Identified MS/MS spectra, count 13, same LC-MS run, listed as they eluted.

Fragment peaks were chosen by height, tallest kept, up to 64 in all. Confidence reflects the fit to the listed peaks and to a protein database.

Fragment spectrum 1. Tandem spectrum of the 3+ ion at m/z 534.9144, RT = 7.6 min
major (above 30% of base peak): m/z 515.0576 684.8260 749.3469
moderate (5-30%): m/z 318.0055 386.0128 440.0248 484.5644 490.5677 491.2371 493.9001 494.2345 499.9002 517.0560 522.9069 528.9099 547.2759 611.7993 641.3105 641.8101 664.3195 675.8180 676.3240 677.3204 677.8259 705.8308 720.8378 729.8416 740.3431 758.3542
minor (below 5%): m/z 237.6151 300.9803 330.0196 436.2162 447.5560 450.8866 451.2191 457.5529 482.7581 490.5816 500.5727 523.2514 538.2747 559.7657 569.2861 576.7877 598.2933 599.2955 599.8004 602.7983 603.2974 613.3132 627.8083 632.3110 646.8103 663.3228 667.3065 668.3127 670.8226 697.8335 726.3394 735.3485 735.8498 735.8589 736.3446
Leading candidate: SGMEGRKKMFESES
Certainty: high, 99%
Calculated monoisotopic mass: 1601.7178 Da; Precursor neutral mass: 1601.721 Da
Marked peaks: p-H2O³⁺ = 528.9099, b(10)²⁺ = 576.7877, y(10)²⁺ = 599.8004, b(11)²⁺ = 641.3105, b(11)²⁺ 13C = 641.8101, y(11)²⁺ = 664.3195, b(12)-H2O²⁺ = 675.8180, b(12)-H2O²⁺ 13C = 676.3240, b(12)²⁺ = 684.8260, y(12)-H2O²⁺ = 720.8378, y(12)²⁺ = 729.8416, b(13)-H2O²⁺ = 740.3431, b(13)²⁺ = 749.3469, y(13)²⁺ = 758.3542

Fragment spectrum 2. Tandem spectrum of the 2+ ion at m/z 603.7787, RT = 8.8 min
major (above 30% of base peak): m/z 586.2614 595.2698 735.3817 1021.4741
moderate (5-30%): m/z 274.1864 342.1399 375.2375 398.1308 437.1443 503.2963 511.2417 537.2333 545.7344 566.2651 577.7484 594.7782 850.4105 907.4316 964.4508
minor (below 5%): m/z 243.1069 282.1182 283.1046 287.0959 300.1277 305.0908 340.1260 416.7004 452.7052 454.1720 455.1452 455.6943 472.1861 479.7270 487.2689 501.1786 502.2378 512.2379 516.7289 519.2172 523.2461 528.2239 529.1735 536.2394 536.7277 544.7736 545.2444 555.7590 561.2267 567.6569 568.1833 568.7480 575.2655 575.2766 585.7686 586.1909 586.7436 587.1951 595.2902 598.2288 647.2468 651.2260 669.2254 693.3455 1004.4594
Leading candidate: GQGGGDMTQTRV
Certainty: high, 99%
Calculated monoisotopic mass: 1205.5459 Da; Precursor neutral mass: 1205.543 Da
Marked peaks: b(3) = 243.1069, y(2) = 274.1864, b(4)-H2O = 282.1182, b(4)-NH3 = 283.1046, b(4) = 300.1277, b(5)-NH3 = 340.1260, y(3) = 375.2375, y(7)-H2O²⁺ = 416.7004, b(6)-H2O = 454.1720, b(6)-NH3 = 455.1452, b(6) = 472.1861, y(10)-H2O²⁺ = 502.2378, y(4) = 503.2963, y(10)²⁺ = 511.2417, b(11)-H2O²⁺ = 536.2394, b(11)-NH3²⁺ = 536.7277, b(11)-NH3²⁺ 13C = 537.2333, b(11)²⁺ = 545.2444, y(11)-H2O²⁺ = 566.2651, y(11)²⁺ = 575.2655, b(7)-NH3 = 586.1909, p-H2O²⁺ = 594.7782, p-NH3²⁺ = 595.2698, y(6) = 735.3817, y(7) = 850.4105, y(8) = 907.4316, y(9) = 964.4508, y(10)-NH3 = 1004.4594, y(10) = 1021.4741

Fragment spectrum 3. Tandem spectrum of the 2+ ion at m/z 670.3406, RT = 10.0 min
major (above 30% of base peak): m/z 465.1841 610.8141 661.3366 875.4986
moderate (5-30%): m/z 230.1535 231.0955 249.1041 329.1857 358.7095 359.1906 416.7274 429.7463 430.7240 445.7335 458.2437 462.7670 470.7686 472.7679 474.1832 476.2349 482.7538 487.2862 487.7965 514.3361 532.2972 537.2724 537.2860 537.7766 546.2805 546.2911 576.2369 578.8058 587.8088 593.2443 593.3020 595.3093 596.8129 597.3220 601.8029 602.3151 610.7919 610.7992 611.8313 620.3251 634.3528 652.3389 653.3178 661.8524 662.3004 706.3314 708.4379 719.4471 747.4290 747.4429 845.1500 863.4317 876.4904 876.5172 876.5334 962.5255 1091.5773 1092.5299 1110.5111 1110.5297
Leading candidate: TKEKFLQSEET
Certainty: high, 99%
Calculated monoisotopic mass: 1338.6667 Da; Precursor neutral mass: 1338.667 Da
Marked peaks: b(2) = 230.1535, y(2)-H2O = 231.0955, y(2) = 249.1041, b(3) = 359.1906, b(7)-NH3²⁺ = 429.7463, y(4) = 465.1841, b(8)-H2O²⁺ = 472.7679, internal QSEE = 474.1832, b(4) = 487.2862, b(9)-H2O²⁺ = 537.2860, b(9)-NH3²⁺ = 537.7766, b(9)²⁺ = 546.2911, y(5) = 593.2443, b(10)-H2O²⁺ = 601.8029, b(10)²⁺ = 610.8141, b(5) = 634.3528, p-H2O²⁺ = 661.3366, y(6) = 706.3314, a(6) = 719.4471, b(6) = 747.4429, b(7) = 875.4986, b(8) = 962.5255, b(9) = 1091.5773, y(9)-H2O = 1092.5299, y(9) = 1110.5297

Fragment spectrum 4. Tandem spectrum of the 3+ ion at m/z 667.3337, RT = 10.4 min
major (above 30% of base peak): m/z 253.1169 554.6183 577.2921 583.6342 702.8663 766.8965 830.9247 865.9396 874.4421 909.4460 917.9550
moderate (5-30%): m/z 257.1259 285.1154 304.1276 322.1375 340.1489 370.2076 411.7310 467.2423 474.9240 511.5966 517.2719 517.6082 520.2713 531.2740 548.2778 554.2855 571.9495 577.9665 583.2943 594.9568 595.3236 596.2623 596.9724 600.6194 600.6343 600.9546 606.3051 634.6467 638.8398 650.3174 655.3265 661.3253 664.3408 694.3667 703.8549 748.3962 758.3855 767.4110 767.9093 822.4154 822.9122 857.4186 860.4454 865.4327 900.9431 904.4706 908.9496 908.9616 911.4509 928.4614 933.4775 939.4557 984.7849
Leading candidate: GAQLKSYGQQKSQQQSSF
Certainty: high, 99%
Calculated monoisotopic mass: 1998.9759 Da; Precursor neutral mass: 1998.979 Da
Marked peaks: y(2) = 253.1169, b(3) = 257.1259, y(3)-H2O = 322.1375, y(3) = 340.1489, b(4) = 370.2076, b(9)²⁺ = 467.2423, b(10)²⁺ = 531.2740, b(11)²⁺ = 595.3236, y(5) = 596.2623, b(12)²⁺ = 638.8398, p-H2O³⁺ = 661.3253, b(13)²⁺ = 702.8663, b(7) = 748.3962, b(14)-NH3²⁺ = 758.3855, b(14)²⁺ = 766.8965, b(15)-NH3²⁺ = 822.4154, b(15)²⁺ = 830.9247, b(16)-H2O²⁺ = 865.4327, b(16)-NH3²⁺ = 865.9396, b(16)²⁺ = 874.4421, b(17)-H2O²⁺ = 908.9496, b(17)-NH3²⁺ = 909.4460, b(17)²⁺ = 917.9550, b(9) = 933.4775, y(8) = 939.4557

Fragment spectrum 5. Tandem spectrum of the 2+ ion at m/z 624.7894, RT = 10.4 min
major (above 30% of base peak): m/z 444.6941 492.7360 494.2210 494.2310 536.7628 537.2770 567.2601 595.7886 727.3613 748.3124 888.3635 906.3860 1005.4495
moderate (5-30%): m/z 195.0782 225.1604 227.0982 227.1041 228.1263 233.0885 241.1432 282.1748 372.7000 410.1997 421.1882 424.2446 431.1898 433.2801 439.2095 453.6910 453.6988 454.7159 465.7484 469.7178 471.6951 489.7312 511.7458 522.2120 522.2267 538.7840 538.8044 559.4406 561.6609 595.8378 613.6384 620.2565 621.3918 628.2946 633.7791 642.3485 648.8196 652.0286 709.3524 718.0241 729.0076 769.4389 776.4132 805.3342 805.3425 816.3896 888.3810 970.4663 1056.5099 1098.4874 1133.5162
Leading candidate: YDKDPEGTVQP
Certainty: high, 99%
Calculated monoisotopic mass: 1247.5670 Da; Precursor neutral mass: 1247.564 Da
Marked peaks: y(2)-NH3 = 227.1041, b(8)-H2O²⁺ = 444.6941, b(8)²⁺ = 453.6988, b(9)-H2O²⁺ = 494.2210, b(4) = 522.2267, b(10)²⁺ = 567.2601, y(7)-H2O = 709.3524, y(7) = 727.3613, b(6) = 748.3124, b(7) = 805.3342, b(8)-H2O = 888.3810, b(8) = 906.3860, y(9) = 970.4663, b(9) = 1005.4495, b(10) = 1133.5162

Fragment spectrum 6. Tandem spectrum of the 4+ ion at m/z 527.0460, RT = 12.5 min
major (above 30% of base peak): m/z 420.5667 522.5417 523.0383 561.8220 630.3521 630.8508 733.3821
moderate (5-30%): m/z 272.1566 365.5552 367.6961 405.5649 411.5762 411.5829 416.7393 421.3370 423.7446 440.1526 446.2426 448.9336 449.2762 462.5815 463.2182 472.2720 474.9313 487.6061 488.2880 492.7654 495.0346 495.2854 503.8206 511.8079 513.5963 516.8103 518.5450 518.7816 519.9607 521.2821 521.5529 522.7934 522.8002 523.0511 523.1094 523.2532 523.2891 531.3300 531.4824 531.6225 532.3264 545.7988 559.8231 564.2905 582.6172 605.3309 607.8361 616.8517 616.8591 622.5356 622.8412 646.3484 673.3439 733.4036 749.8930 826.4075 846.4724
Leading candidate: ERRKPLNIDHLSDDKLR
Certainty: fairly high, 90%
Calculated monoisotopic mass: 2104.1501 Da; Precursor neutral mass: 2104.155 Da
Marked peaks: b(10)³⁺ = 420.5667, y(7)²⁺ = 423.7446, p-H2O⁴⁺ = 522.5417, p-NH3⁴⁺ = 522.7934, y(4) = 531.3300, b(9)²⁺ = 561.8220, b(10)²⁺ = 630.3521, b(10)²⁺ 13C = 630.8508, y(5) = 646.3484, y(6) = 733.3821, y(7) = 846.4724

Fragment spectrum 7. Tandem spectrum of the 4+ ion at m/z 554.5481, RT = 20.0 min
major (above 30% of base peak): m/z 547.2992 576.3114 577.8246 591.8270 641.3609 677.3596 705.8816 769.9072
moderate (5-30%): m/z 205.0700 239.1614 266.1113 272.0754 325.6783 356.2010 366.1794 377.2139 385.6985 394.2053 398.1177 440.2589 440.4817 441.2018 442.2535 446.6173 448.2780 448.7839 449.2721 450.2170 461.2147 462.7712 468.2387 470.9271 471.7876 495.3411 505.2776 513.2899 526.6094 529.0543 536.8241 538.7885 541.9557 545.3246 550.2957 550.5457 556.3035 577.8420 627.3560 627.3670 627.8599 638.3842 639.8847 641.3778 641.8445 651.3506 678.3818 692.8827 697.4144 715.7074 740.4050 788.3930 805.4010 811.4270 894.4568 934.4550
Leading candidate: MARVREPAISAVEQTAQRTT
Certainty: fairly high, 90%
Calculated monoisotopic mass: 2214.1539 Da; Precursor neutral mass: 2214.163 Da
Marked peaks: y(3) = 377.2139, y(7)-H2O²⁺ = 394.2053, b(13)³⁺ = 470.9271, y(4) = 505.2776, b(15)³⁺ = 547.2992, p-NH3⁴⁺ = 550.2957, p-NH3⁴⁺ 13C = 550.5457, b(10)²⁺ = 556.3035, y(5) = 576.3114, b(11)²⁺ = 591.8270, b(12)²⁺ = 641.3609, y(6) = 677.3596, b(13)²⁺ = 705.8816, b(14)²⁺ = 769.9072, y(7)-NH3 = 788.3930, y(7) = 805.4010, b(15)-H2O²⁺ = 811.4270, b(8)-NH3 = 894.4568, y(8) = 934.4550

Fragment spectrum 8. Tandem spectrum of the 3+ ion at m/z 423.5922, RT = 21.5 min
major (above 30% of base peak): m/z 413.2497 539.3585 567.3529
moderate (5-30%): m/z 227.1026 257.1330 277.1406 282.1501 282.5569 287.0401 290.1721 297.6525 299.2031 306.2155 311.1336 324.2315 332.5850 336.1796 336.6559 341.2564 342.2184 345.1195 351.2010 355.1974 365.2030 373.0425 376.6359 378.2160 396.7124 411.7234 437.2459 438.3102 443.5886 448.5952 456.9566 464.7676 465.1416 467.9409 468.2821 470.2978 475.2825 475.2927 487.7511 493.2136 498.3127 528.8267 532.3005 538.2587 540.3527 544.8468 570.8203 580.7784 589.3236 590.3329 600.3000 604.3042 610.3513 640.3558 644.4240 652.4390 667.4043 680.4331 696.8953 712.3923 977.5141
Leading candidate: KVIPELNGKLTG
Certainty: high, 98%
Calculated monoisotopic mass: 1267.7500 Da; Precursor neutral mass: 1267.755 Da
Marked peaks: y(3) = 290.1721, b(3)-NH3 = 324.2315, b(3) = 341.2564, internal LNGK = 413.2497, b(4) = 438.3102, y(9)²⁺ = 464.7676, y(5) = 475.2825, a(5) = 539.3585, b(5) = 567.3529, y(6) = 589.3236, a(6) = 652.4390, b(6) = 680.4331

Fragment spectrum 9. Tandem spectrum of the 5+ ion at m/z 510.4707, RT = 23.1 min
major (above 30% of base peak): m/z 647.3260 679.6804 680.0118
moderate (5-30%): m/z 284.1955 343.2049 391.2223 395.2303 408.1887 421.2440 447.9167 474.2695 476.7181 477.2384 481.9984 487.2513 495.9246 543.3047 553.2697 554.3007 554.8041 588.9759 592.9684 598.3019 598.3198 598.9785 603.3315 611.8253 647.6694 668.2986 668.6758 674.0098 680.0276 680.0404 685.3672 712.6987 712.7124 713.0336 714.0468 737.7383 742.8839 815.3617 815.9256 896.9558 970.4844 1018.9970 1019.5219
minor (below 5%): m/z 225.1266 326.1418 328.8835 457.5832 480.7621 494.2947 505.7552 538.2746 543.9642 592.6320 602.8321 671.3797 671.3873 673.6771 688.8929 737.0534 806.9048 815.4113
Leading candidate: [Acetyl]-SLVAVPFYQKRHKHFDQSYR
Certainty: fairly high, 90%
Calculated monoisotopic mass: 2547.3135 Da; Precursor neutral mass: 2547.317 Da
Marked peaks: b(2)-H2O = 225.1266, internal LVA = 284.1955, y(5)-NH3²⁺ = 326.1418, b(4)-H2O = 395.2303, y(6)²⁺ = 408.1887, y(7)²⁺ = 476.7181, b(5)-H2O = 494.2947, y(4) = 553.2697, y(13)³⁺ = 598.3019, y(14)³⁺ = 647.3260, y(5) = 668.2986, y(15)³⁺ = 679.6804, y(15)³⁺ 13C = 680.0118, y(16)³⁺ = 712.6987, y(16)³⁺ 13C = 713.0336, y(11)-NH3²⁺ = 742.8839, y(12)-NH3²⁺ = 806.9048, y(6) = 815.3617, y(12)²⁺ = 815.4113, y(13)²⁺ = 896.9558, y(14)²⁺ = 970.4844, y(15)²⁺ = 1018.9970

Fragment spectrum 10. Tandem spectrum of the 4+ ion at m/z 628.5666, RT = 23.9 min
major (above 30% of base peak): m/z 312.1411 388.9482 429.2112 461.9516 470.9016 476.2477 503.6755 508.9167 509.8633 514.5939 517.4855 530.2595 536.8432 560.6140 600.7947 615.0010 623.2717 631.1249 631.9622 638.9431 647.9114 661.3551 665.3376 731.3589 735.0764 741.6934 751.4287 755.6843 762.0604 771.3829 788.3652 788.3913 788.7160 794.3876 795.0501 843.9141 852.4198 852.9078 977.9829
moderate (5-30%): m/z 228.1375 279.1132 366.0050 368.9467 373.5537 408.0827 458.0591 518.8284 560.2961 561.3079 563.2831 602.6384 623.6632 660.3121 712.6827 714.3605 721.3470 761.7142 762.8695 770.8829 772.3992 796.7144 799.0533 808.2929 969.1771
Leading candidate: VQEQQRKNFNPGNYFTKGGADL
Certainty: fairly high, 90%
Calculated monoisotopic mass: 2510.2302 Da; Precursor neutral mass: 2510.237 Da
Marked peaks: b(2) = 228.1375, b(12)³⁺ = 476.2477, y(6) = 560.2961, y(7) = 661.3551, b(13)²⁺ = 770.8829, b(14)-NH3²⁺ = 843.9141, b(14)²⁺ = 852.4198

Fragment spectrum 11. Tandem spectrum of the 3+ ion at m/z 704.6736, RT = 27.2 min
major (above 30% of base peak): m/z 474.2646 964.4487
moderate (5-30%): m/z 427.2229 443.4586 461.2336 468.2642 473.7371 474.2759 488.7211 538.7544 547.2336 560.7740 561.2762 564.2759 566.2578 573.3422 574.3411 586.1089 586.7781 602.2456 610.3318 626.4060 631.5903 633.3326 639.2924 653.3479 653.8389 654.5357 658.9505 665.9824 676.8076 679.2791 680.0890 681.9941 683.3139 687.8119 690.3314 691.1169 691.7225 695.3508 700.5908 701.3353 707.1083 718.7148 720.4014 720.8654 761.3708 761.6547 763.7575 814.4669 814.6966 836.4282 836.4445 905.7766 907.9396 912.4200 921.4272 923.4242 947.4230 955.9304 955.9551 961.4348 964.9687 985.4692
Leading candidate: AISNNKDQGGYEDFVEGLR
Certainty: fairly high, 90%
Calculated monoisotopic mass: 2110.9920 Da; Precursor neutral mass: 2110.999 Da
Marked peaks: y(8)-H2O²⁺ = 473.7371, y(4) = 474.2646, y(9)²⁺ = 564.2759, b(11)-NH3²⁺ = 566.2578, y(5) = 573.3422, b(6)-H2O = 610.3318, b(12)²⁺ = 639.2924, y(12)-NH3²⁺ = 676.8076, b(13)-H2O²⁺ = 687.8119, y(6) = 720.4014, y(16)-NH3²⁺ = 912.4200, y(17)-NH3²⁺ = 955.9304, y(17)²⁺ = 964.4487, b(10) = 985.4692

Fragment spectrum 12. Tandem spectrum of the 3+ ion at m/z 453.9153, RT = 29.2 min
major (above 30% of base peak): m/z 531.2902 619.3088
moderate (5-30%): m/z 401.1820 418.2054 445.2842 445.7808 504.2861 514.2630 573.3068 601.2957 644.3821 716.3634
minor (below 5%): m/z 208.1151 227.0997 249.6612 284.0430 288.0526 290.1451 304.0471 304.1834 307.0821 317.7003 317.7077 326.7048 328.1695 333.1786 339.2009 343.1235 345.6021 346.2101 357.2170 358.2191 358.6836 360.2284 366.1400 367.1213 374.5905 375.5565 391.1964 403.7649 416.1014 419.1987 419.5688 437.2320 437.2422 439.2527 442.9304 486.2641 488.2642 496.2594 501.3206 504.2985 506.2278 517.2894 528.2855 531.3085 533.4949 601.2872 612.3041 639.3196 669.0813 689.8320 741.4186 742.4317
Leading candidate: KDLFDPIIQDR
Certainty: high, 99%
Calculated monoisotopic mass: 1358.7194 Da; Precursor neutral mass: 1358.724 Da
Marked peaks: b(2)-NH3 = 227.0997, y(2) = 290.1451, b(3)-H2O = 339.2009, b(3) = 357.2170, b(6)²⁺ = 358.6836, y(3)-NH3 = 401.1820, y(3) = 418.2054, internal DPII = 439.2527, b(4)-H2O = 486.2641, b(4) = 504.2861, y(4)-NH3 = 514.2630, y(4) = 531.2902, b(5)-H2O = 601.2957, b(5) = 619.3088, y(5) = 644.3821, b(6) = 716.3634, y(6) = 741.4186

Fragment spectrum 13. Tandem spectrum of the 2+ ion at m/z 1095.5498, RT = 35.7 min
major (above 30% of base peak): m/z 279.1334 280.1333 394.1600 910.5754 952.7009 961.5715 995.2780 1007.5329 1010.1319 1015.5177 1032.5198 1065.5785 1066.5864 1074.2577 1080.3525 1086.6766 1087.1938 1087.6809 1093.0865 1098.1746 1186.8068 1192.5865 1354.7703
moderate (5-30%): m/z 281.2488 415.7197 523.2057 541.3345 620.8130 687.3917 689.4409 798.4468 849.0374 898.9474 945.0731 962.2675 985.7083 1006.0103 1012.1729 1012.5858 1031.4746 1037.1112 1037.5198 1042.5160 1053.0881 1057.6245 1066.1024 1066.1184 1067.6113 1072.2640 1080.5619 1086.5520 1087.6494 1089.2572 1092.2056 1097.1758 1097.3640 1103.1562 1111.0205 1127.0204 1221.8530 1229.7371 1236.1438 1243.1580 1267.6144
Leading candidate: VEEAKQILVGDIGDTVEDPY
Certainty: fairly high, 90%
Calculated monoisotopic mass: 2189.0740 Da; Precursor neutral mass: 2189.085 Da
Marked peaks: y(2) = 279.1334, y(3) = 394.1600, y(4) = 523.2057, b(7) = 798.4468, b(10) = 1067.6113, p-H2O²⁺ = 1086.5520

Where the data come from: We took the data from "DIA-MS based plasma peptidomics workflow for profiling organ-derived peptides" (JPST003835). The sample comes from Mus musculus. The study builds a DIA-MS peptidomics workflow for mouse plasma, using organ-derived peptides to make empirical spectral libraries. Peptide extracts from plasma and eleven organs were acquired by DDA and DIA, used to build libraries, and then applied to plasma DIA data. Which protease was used? None; the peptides were measured undigested. MS used: timsTOF HT.